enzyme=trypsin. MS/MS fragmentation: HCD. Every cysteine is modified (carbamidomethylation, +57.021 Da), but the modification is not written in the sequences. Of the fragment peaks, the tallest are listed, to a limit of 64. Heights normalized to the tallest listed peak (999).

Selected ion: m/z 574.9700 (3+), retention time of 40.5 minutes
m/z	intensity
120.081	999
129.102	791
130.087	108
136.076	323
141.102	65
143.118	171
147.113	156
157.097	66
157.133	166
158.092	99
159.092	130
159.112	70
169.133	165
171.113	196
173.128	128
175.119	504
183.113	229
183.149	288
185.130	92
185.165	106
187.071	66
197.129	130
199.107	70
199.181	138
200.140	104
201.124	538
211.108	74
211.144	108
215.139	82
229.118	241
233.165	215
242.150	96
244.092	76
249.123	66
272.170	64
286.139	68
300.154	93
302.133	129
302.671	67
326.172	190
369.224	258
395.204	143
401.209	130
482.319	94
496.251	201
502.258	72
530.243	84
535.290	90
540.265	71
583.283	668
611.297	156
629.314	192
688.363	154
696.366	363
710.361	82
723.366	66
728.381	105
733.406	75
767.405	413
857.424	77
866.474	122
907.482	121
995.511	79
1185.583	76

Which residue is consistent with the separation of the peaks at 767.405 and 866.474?
gap=99.069; residue=valine (V); residue mass=99.068

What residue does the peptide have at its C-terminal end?
Residue: arginine (R).

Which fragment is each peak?
- y1, 175.119
- y3, 395.204
- y4, 496.251
- y5, 583.283
- y6, 696.366
- y7, 767.405
- y8, 866.474
- y9, 995.511
- b2, 229.118
- b6, 629.314
- b7, 728.381
- b8, 857.424
- y1-NH3, 158.092
- b2-H2O, 211.108
- b5-H2O, 540.265
- b6-H2O, 611.297
- a2, 201.124
- int EAV, 300.154
- int TEA, 302.133
- Y immonium, 136.076

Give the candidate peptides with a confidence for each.
1. EVVTEAVEVAISTGYR, 99%

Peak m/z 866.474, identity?
m/z 866.474 is assigned as y8, that is, the last 8 residues (VAISTGYR), charge 1+.